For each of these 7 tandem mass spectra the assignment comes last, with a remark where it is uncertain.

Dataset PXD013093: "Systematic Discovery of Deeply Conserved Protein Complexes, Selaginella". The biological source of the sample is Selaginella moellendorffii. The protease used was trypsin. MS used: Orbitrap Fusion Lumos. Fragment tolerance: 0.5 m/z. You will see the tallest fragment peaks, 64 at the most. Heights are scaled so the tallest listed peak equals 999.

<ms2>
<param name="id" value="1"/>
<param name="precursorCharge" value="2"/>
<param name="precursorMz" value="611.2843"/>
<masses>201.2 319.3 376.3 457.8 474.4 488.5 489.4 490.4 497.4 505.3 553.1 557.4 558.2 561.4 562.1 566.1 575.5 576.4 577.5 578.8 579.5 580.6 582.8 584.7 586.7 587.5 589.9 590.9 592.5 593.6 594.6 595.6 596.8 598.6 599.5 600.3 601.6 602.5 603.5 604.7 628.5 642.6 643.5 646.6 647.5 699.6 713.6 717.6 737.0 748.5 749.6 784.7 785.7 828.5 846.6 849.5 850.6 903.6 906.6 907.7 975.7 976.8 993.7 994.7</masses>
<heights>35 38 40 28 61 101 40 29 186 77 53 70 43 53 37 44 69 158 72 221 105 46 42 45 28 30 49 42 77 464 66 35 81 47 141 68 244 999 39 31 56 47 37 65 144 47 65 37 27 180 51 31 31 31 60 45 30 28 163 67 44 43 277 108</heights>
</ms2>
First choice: DLSGTTAAEGN(deam)GK, 95%
Formula: C48H80N14O23
Monoisotopic mass: 1220.5521 Da
Neutral mass: 1220.554 Da
Fragment assignments: 319.3: y3, 376.3: y4, 505.3: y5, 576.4: y6, 647.5: y7, 748.5: y8, 849.5: y9, 906.6: y10, 993.7: y11, 497.4: y11^2+, 474.4: b5, 575.5: b6, 646.6: b7, 717.6: b8, 846.6: b9, 903.6: b10, 975.7: y11-H2O, 488.5: y11-H2O^2+, 557.4: b6-H2O, 628.5: b7-H2O, 699.6: b8-H2O, 828.5: b9-H2O, 201.2: a2, 602.5: precursor-H2O^2+, 577.5: y6 iso1, 749.6: y8 iso1, 850.6: y9 iso1, 907.7: y10 iso1, 994.7: y11 iso1

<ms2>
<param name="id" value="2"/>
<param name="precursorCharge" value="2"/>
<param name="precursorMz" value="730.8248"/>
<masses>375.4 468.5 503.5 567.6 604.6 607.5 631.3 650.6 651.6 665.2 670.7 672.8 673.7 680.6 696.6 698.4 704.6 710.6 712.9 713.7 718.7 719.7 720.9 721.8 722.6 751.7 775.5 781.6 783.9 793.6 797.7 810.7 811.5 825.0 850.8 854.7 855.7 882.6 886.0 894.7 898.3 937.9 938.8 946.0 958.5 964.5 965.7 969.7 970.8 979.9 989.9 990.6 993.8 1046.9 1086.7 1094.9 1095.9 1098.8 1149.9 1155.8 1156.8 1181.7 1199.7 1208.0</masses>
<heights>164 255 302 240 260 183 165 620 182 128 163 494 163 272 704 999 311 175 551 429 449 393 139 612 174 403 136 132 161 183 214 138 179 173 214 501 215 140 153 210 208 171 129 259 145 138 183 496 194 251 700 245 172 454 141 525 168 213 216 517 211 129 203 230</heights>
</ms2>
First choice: SW(diox)GEDGFFQISR, 90%
Formula: C65H89N17O22
Monoisotopic mass: 1459.6368 Da
Neutral mass: 1459.635 Da
Fragment assignments: 375.4: y3, 503.5: y4, 650.6: y5, 797.7: y6, 854.7: y7, 969.7: y8, 1098.8: y9, 1155.8: y10, 607.5: b5, 811.5: b7, 958.5: b8, 1086.7: b9, 1199.7: b10, 1181.7: b10-H2O, 721.8: precursor-H2O^2+, 651.6: y5 iso1, 855.7: y7 iso1, 970.8: y8 iso1, 1156.8: y10 iso1

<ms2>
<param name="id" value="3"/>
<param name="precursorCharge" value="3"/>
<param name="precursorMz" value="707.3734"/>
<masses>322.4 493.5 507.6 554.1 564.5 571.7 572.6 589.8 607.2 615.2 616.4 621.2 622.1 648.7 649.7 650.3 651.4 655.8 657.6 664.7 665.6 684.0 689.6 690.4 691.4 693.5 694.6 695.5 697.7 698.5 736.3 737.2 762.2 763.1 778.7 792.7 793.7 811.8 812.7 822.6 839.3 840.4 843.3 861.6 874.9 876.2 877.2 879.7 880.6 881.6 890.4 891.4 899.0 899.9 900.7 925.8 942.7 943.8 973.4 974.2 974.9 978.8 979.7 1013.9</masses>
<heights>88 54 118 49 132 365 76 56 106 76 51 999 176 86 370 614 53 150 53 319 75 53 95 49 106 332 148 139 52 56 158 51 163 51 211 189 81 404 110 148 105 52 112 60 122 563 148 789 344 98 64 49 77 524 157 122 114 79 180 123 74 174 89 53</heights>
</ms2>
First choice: WHPDIPPVAQVSVEELFR with an M+1 precursor, 60% / WHPDIPPVAQ(deam)VSVEELFR, 40%
Neutral mass: 2119.098 Da (M+1 peak)
Fragment assignments (best match): 322.4: y2, 564.5: y4, 693.5: y5, 792.7: y6, 879.7: y7, 978.8: y8, 554.1: y9^2+, 589.8: y10^2+, 736.3: y13^2+, 899.0: y16^2+, 942.7: b8, 507.6: b9^2+, 571.7: b10^2+, 621.2: b11^2+, 664.7: b12^2+, 778.7: b14^2+, 843.3: b15^2+, 899.9: b16^2+, 973.4: b17^2+, 861.6: y7-H2O, 655.8: b12-H2O^2+, 694.6: y5 iso1, 793.7: y6 iso1, 880.6: y7 iso1, 943.8: b8 iso1, 979.7: y8 iso1

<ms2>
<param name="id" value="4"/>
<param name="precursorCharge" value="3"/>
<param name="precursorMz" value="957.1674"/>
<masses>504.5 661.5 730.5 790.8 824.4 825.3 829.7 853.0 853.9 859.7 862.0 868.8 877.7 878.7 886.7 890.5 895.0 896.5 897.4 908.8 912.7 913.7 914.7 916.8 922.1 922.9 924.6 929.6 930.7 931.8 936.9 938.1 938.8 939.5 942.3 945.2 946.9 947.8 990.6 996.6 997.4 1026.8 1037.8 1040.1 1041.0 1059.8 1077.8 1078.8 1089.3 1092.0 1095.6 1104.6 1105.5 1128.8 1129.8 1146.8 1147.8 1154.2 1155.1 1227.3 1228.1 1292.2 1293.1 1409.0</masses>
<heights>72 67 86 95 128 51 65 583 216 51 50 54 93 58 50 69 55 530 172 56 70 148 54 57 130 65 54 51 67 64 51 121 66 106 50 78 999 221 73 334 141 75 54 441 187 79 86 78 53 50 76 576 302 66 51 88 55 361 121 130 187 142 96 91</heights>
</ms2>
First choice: DAVEFVESVTSGNVAATVTPQHLLLN(deam)R with an M+1 precursor, 25% / DAVEFVESVTSGN(deam)VAATVTPQHLLLNR with an M+1 precursor, 20% / DAVEFVESVTSGNVAATVTPQ(deam)HLLLNR with an M+1 precursor, 5%
Neutral mass: 2868.480 Da (M+1 peak)
Fragment assignments (best match): 853.0: y16^2+, 896.5: y17^2+, 946.9: y18^2+, 996.6: y19^2+, 1040.1: y20^2+, 1104.6: y21^2+, 1154.2: y22^2+, 1228.1: y23^2+, 1292.2: y24^2+, 661.5: b6, 790.8: b7, 1077.8: b10, 859.7: b8-H2O, 1059.8: b10-H2O, 1146.8: b11-H2O, 877.7: b8 or y7-NH3, 1147.8: b11-H2O iso1

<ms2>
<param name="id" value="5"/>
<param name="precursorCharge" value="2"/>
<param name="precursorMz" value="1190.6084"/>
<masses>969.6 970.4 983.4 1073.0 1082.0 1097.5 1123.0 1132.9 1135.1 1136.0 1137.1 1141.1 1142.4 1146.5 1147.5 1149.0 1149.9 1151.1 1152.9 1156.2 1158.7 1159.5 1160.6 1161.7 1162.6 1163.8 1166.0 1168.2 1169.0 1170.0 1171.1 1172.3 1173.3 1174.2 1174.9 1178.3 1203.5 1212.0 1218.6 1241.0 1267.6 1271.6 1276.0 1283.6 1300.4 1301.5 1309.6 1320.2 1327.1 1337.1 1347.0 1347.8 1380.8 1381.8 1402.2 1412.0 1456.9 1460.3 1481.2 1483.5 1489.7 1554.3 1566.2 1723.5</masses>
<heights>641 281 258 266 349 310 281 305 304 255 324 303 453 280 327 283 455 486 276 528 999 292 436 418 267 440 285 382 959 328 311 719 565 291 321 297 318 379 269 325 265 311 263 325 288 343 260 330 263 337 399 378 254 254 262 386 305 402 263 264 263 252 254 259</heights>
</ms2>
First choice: SKEALEGVAM(ox)ELEDSLYPLLR with an M+1 precursor, 35%
Neutral mass: 2379.202 Da (M+1 peak)
Fragment assignments: 1218.6: y10, 1146.5: y20^2+

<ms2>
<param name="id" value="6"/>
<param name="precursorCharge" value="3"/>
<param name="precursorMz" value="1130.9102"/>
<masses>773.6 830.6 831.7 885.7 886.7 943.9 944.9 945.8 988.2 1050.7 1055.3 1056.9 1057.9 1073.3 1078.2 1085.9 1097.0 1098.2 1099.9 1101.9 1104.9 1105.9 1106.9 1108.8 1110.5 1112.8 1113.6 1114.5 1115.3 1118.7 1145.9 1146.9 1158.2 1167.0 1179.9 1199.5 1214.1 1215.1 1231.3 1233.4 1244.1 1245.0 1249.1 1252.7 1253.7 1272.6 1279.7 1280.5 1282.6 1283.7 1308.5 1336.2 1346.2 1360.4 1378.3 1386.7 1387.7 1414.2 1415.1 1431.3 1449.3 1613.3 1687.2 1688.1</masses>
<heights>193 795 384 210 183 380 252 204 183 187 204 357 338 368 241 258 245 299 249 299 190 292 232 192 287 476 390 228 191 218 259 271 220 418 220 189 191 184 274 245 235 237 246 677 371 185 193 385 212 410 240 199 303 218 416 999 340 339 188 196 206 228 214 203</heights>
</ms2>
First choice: TWGTTAPGLPYVDESITN(deam)AGNWLIGGDLEVLK with an M+2 precursor, 50% / TWGTTAPGLPYVDESITNAGN(deam)WLIGGDLEVLK with an M+2 precursor, 35% / TWGTTAPGLPYVDESITNAGNWLIGGDLEVLK with an M+3 precursor, 5%
Neutral mass: 3389.709 Da (M+2 peak)
Fragment assignments (best match): 773.6: y7, 830.6: y8, 943.9: y9, 1056.9: y10, 1414.2: y13, 1073.3: y20^2+, 1252.7: y23^2+, 885.7: b9, 1145.9: b11, 1245.0: b12, 1280.5: b24^2+, 831.7: y8 iso1, 944.9: y9 iso1, 1415.1: y13 iso1

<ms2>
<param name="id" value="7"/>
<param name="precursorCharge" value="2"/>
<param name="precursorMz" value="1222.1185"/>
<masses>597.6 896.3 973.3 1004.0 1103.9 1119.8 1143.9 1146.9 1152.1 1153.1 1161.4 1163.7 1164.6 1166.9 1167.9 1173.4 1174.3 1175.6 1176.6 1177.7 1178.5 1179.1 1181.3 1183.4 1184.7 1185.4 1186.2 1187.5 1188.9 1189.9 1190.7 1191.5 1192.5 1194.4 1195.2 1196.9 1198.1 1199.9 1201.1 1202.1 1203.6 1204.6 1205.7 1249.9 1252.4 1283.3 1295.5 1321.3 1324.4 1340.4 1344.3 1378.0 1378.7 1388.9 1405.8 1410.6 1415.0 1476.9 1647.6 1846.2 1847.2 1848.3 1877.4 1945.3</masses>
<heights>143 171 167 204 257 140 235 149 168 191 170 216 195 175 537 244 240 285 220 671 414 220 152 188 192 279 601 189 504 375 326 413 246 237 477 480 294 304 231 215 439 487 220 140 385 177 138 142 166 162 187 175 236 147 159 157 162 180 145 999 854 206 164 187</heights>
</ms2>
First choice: GIVVEVPLEESNGGTEDSSSIPVK with an M+1 precursor, 25% / GIVVEVPLEESN(deam)GGTEDSSSIPVK, 5%
Neutral mass: 2442.222 Da (M+1 peak)
Fragment assignments (best match): 1846.2: y18, 597.6: b6, 1847.2: y18 iso1